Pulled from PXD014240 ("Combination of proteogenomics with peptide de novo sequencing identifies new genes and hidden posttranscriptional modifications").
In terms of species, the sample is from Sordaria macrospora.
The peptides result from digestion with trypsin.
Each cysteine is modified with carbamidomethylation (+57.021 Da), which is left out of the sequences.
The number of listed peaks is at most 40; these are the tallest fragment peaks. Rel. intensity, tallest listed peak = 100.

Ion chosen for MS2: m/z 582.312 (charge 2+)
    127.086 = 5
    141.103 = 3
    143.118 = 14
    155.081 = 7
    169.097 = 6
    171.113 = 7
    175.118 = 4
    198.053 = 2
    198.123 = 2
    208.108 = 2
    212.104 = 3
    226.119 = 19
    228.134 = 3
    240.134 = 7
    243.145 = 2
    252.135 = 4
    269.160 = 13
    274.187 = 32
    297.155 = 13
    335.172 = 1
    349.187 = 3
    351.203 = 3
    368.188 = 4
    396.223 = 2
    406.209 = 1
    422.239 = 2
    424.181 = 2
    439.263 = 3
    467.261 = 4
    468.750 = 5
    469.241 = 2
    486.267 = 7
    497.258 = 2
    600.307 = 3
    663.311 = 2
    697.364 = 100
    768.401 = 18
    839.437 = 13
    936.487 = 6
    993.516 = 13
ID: AVGPAAPNPDVR
Confidence: 99%
Modifications: none | Monoisotopic mass: 1162.6095 Da | Explained intensity: 89% | Bond coverage: 9 of 11 | Species: Sordaria macrospora | Precursor neutral mass: 1162.609 Da | Order not fixed by the main ion series: A1-V2, P9-D10
Peak annotations: y6 = 697.364, y2 = 274.187, GPA internal = 226.119, y7 = 768.401, a2 = 143.118, y8 = 839.437, GPAA internal = 297.155, y10 = 993.516, GP internal = 155.081, b2 = 171.113, PAA internal = 240.134, y4 = 486.267, PA internal = 169.097, y9 = 936.487, y9++ = 468.750, GP-CO internal = 127.086, y1 = 175.118, b6 = 467.261, a6 = 439.263, y5 = 600.307, y6++ = 349.187, PN internal = 212.104, b3 = 228.134, PA-CO internal = 141.103, y10++ = 497.258, b5 = 396.223, y4-NH3 = 469.241, PNPD internal = 424.181